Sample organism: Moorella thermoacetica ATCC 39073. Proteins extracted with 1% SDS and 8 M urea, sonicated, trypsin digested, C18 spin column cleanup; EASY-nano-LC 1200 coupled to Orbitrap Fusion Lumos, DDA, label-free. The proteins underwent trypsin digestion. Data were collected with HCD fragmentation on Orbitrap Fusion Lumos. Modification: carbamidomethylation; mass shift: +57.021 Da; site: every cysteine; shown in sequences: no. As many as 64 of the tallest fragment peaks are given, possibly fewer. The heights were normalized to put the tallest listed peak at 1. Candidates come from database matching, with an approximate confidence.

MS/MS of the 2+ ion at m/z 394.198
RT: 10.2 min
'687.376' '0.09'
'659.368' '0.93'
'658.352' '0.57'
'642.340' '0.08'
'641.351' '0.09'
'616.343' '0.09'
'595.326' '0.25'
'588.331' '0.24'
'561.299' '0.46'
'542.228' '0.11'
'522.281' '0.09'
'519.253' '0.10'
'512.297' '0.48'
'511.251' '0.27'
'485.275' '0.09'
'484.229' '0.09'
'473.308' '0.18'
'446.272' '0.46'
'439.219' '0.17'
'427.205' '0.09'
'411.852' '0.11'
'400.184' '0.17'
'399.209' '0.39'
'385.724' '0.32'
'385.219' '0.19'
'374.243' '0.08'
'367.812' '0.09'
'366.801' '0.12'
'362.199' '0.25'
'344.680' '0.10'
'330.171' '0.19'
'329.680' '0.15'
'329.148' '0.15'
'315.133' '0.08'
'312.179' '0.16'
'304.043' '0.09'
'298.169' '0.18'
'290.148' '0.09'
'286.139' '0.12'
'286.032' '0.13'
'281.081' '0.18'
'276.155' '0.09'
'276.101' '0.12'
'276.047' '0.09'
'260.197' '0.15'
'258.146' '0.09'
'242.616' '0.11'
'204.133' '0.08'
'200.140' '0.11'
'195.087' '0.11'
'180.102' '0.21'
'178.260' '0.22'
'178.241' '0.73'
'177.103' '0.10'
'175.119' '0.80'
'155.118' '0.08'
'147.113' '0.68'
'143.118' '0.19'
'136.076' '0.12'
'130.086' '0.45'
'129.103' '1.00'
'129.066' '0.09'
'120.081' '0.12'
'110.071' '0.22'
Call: GAM[+15.9949]LSHR (very strong)
Mods: oxidation on M3
Theoretical neutral mass: 786.3807 Da
Share of listed intensity explained: 20%
Cleavages seen: 5 of 6
Observed mass: 786.381 Da
Stretches of unproven order: G1-A2
Labelled peaks:
175.119  y1
512.297  y4
399.209  y3
362.199  precursor-CH4SO²⁺
110.071  imm H
330.171  y5²⁺
298.169  y5-CH4SO²⁺
312.179  y2
276.101  b3
129.066  b2